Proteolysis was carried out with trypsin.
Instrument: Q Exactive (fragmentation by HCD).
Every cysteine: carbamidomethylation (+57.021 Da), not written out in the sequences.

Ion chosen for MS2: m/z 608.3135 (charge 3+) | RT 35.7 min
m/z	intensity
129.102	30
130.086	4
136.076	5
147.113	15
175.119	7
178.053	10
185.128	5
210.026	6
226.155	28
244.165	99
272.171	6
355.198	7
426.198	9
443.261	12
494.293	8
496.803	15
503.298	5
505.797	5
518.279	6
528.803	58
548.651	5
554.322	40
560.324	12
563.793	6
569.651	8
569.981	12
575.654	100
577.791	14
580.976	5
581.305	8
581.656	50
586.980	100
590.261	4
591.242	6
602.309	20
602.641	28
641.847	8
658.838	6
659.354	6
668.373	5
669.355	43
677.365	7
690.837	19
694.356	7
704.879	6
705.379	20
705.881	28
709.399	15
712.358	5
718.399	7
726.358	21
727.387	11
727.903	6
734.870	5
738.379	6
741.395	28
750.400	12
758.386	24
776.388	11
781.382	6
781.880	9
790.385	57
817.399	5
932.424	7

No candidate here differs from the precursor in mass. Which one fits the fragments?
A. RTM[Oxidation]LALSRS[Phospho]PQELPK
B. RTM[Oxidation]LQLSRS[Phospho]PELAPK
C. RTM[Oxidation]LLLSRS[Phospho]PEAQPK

C, i.e. RTM[Oxidation]LLLSRS[Phospho]PEAQPK.

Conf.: strong, 95%
Fragment matches:
129.102: y(1)-H2O
130.086: y(1)-NH3
147.113: y(1)
226.155: y(2)-H2O
244.165: y(2)
355.198: y(3)-NH3
426.198: int PEAQ
443.261: y(4)
494.293: b(8)^2+
518.279: b(4)
528.803: b(9)-H3PO4^2+
575.654: precursor-H3PO4^3+
577.791: b(9)^2+
586.980: precursor-CH4SO^3+
602.309: precursor-H2O^3+
602.641: precursor-NH3^3+
641.847: b(11)-H3PO4^2+
669.355: y(6)
677.365: b(12)-H3PO4^2+
690.837: b(11)^2+
726.358: b(12)^2+
738.379: y(7)-H3PO4
741.395: b(13)-H3PO4^2+
781.382: b(13)-H2O^2+
781.880: b(13)-NH3^2+
790.385: b(13)^2+